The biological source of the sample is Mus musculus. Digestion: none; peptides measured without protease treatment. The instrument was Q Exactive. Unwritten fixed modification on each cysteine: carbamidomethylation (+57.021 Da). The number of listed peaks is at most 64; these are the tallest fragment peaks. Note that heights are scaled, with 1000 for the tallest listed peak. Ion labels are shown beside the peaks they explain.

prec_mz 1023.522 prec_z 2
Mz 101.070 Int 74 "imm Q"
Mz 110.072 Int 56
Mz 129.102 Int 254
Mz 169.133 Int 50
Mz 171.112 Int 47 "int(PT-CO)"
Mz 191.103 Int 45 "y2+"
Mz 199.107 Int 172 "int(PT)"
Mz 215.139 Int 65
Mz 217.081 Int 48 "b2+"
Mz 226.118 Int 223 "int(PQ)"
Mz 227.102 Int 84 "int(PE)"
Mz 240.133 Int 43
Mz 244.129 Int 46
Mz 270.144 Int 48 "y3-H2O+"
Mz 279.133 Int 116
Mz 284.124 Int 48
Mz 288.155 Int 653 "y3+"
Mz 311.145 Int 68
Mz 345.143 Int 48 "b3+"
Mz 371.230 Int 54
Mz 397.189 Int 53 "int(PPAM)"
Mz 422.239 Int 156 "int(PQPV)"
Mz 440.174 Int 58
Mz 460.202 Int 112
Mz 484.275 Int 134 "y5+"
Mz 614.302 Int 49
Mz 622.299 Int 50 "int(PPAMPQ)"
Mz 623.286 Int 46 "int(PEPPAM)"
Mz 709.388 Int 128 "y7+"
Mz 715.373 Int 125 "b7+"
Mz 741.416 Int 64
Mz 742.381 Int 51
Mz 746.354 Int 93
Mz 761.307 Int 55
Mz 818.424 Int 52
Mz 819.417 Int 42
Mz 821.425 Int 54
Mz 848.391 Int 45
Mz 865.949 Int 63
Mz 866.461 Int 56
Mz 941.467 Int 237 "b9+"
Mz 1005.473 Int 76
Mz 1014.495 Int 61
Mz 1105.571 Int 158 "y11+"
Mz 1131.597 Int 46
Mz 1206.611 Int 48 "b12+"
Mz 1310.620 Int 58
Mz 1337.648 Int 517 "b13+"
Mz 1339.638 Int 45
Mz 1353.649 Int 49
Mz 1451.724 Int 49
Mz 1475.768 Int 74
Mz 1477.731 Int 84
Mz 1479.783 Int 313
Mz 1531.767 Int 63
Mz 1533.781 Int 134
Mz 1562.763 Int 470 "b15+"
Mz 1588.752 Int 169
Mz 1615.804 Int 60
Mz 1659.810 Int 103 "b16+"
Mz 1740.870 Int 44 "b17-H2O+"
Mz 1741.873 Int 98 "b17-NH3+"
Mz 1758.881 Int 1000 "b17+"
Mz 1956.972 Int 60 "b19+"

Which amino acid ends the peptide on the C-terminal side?
Alanine, written A.

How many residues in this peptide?
Its length is 20 residues.

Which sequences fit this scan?
SEQKGGKPEPPAMPQPVPTA (confidence 0.99)